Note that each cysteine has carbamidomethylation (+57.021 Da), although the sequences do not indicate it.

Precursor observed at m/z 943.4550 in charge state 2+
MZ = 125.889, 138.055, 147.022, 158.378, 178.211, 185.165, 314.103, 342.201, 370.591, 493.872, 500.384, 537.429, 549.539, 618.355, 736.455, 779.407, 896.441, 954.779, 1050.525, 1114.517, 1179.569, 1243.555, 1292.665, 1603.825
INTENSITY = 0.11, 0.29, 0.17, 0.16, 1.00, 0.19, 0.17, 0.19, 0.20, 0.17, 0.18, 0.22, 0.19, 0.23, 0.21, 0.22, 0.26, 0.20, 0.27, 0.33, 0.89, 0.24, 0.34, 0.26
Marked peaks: 618.355 -> y6; 896.441 -> y8; 1114.517 -> y10; 1243.555 -> y11; 1050.525 -> y10-CH4SO; 1179.569 -> y11-CH4SO; 1603.825 -> y15-CH4SO
Peptide candidates:
  AM[Oxidation]PTLIEAM[Oxidation]YDSSVAVR: 0.90
Calculated monoisotopic mass: 1884.8961 Da
Explained intensity: 37%
Cleavages seen: 4 of 16
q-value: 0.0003
Neutral mass: 1884.895 Da
Order not fixed by the main ion series: A1-I6, A8-M9, Y10-D11, S12-R17

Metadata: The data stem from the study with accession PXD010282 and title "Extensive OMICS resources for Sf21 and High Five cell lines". Species listed for the study: Spodoptera frugiperda and Trichoplusia ni. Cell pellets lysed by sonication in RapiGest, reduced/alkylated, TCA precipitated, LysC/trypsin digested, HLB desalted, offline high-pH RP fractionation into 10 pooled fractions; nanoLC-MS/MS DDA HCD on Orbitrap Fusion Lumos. Recorded for this sample: strain: High Five; material: cells; extract: tryptic peptides, high pH reversed-phase prefractionated; method: MaxQuant Andromeda peak list, HCD FTMS. Protein cleavage by trypsin. These are deconvoluted peaks, so an ion of higher charge, the precursor included, can appear at its 1+ m/z.